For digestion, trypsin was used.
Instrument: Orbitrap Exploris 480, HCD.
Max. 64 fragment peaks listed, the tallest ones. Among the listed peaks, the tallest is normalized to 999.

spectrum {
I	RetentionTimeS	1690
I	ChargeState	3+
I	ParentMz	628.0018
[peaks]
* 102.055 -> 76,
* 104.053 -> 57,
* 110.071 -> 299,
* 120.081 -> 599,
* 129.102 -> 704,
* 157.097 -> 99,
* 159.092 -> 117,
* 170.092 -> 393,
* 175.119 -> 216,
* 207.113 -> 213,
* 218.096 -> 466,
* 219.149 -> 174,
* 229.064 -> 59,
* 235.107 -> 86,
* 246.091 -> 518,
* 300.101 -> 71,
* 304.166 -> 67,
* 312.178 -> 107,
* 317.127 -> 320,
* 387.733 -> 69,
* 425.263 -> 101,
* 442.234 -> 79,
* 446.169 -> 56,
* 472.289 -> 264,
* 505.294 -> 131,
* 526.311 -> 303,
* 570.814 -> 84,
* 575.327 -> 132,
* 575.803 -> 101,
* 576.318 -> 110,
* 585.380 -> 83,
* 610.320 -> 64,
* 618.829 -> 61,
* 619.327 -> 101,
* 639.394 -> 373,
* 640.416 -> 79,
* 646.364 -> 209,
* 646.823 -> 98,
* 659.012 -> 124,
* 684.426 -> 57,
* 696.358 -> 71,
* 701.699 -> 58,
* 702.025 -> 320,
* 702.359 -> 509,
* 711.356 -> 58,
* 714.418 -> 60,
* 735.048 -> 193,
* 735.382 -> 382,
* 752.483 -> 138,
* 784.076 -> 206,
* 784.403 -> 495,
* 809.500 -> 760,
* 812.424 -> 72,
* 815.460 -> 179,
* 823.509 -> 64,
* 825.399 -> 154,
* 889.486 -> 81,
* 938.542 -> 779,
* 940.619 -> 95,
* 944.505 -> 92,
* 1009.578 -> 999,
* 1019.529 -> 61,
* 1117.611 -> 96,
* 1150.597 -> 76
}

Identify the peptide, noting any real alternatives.
FHAINGANLETEIPVTR - secure, 99%

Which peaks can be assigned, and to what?
120.081,immonium F
110.071,immonium H
472.289,y4
175.119,y1
815.460,y7
825.399,b8
944.505,y8
585.380,y5
102.055,immonium E
714.418,y6
711.356,b7
Likely interfering peptide: NMAEGLLTLHR (2+, m/z 627.84): b2 246.091, y2 312.178, b3 317.127, y3 425.263, b4 446.169, y4 526.311, y5 639.394, y6 752.483, y7 809.500, y8 938.542, y9 1009.578